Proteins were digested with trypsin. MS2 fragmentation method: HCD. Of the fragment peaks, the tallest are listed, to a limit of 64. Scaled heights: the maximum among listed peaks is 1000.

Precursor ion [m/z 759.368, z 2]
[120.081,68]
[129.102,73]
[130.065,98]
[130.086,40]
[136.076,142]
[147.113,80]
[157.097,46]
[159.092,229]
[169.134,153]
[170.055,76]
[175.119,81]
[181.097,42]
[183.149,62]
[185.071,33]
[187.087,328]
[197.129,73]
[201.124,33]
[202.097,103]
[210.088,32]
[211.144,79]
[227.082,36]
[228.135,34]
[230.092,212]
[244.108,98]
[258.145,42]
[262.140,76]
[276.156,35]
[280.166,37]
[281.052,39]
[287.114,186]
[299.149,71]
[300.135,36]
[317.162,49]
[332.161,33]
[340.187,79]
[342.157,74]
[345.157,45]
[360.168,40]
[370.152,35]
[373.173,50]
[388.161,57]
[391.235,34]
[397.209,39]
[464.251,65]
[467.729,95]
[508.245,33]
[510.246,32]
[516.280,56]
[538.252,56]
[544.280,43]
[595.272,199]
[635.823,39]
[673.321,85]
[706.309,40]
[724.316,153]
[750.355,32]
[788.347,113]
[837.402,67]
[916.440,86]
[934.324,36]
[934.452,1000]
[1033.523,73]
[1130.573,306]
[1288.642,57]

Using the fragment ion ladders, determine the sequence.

The precursor ion at m/z 759.368 carries charge 2+, so its neutral mass is 1516.721 Da.

The y series goes from the C-terminus, and its starting value is water plus a proton (19.018):
y1 147.113: +128.095 = K
y2 262.140: +115.027 = D
y4 538.252: +276.112 = possibly E + F
y5 595.272: +57.020 = G
y6 724.316: +129.044 = E
y7 837.402: +113.086 = L/I
y8 934.452: +97.050 = P
y9 1033.523: +99.071 = V
y10 1130.573: +97.050 = P
y12 1288.642: +158.069 = possibly A + S, or G + T
The whole peptide (MH+) lies 229.09 above the last y ion, matching possibly D + N, or Q + T

b ladder as read from the N-terminus, with a proton (1.007) as the base:
b? 230.092: +229.085 = possibly D + N
b? 287.114: +57.022 = G
b? 388.161: +101.047 = T

Putting the steps together: [gap 229.085]GTPVPLEG[gap 276.112]DK. This is not a full sequence. L is written for L/I.

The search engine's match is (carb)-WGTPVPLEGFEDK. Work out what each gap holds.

(carb)-W weighs 229.085, for the gap of 229.085.
FE weighs 276.111, for the gap of 276.112.
Peptide mass: 1516.720 Da (calculated).

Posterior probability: 99%
Explained peaks: [(120.081, "imm. F"), (129.102, "y1-H2O"), (130.086, "y1-NH3"), (147.113, "y1"), (159.092, "imm. W"), (169.134, "int. PV-CO"), (183.149, "int. PL-CO"), (197.129, "int. PV"), (202.097, "a1"), (211.144, "int. PL"), (230.092, "b1"), (262.140, "y2"), (287.114, "b2"), (340.187, "int. PLE"), (360.168, "a3"), (370.152, "b3-H2O"), (373.173, "y3-H2O"), (388.161, "b3"), (397.209, "int. PLEG"), (467.729, "y8²⁺"), (538.252, "y4"), (544.280, "int. PLEGF"), (595.272, "y5"), (635.823, "y12-H2O²⁺"), (673.321, "int. PLEGFE"), (706.309, "y6-H2O"), (724.316, "y6"), (837.402, "y7"), (916.440, "y8-H2O"), (934.452, "y8"), (1033.523, "y9"), (1130.573, "y10"), (1288.642, "y12")]